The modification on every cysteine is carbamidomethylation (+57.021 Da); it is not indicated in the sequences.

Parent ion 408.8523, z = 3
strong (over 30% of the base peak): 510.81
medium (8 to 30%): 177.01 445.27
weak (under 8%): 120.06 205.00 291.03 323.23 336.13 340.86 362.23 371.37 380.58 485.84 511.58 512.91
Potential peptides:
1) GFMEDEGRQR | 90%
Modified residues: none
Error: -0.2 ppm
Bond coverage: 4 of 9
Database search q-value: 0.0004
Peaks accounted for:
ion	m/z
immonium F	120.06
a2	177.01
b2	205.00
y5++	323.23
y8+++	340.86
y6++	380.58
y7++	445.27
y8++	510.81

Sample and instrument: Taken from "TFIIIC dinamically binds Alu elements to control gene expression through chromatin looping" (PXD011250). Source organism: Homo sapiens. The proteins had been digested by trypsin. Mass spectrometer LTQ Orbitrap Velos, fragmentation CID. The fragment scans are low resolution (about ±0.5 m/z).